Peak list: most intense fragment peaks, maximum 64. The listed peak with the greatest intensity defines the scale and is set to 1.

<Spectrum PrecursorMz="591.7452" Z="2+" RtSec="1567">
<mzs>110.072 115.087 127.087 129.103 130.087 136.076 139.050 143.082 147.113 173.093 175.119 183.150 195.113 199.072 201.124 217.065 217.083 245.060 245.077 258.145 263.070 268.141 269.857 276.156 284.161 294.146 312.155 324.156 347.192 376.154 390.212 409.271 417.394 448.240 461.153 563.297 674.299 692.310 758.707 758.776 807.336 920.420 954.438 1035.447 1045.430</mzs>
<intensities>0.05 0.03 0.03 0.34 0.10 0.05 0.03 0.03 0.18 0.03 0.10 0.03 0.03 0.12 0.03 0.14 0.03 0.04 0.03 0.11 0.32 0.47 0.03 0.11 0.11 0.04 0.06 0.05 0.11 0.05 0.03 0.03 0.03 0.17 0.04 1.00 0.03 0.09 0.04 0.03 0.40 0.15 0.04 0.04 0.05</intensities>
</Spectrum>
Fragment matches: y1+ 147.113 | y2+ 276.156 | y3+ 347.192 | y4+ 448.240 | y6+ 692.310 | y7+ 807.336 | y8+ 920.420 | y9+ 1035.447 | b2+ 263.070 | b3+ 376.154 | y1-H2O+ 129.103 | y1-NH3+ 130.087 | y2-H2O+ 258.145 | y6-H2O+ 674.299 | b2-CH4SO+ 199.072 | b2-H2O+ 245.060 | b3-CH4SO+ 312.155 | DEDT internal 461.153
Suggested sequence: M[+15.9949]DLDEDTAEK - 99%
PTMs: oxidation on M1; Elemental formula: C46H75N11O23S; Bonds covered: 8 of 9; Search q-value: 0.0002; Source protein: 3-keto-steroid reductase/17-beta-hydroxysteroid dehydrogenase 7 (HSD17B7, P56937); Species: Homo sapiens; Measured neutral mass: 1181.476 Da; Order not fixed by the main ion series: E5-D6

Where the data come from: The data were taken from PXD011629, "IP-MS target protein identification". Recorded for this sample: material: SDS-PAGE gel band of immunoprecipitate; treatment: immunoprecipitation with monoclonal antibody; extract: antibody pull-down, in-gel digest. Digestion was done with trypsin. Note that fragmentation was by HCD.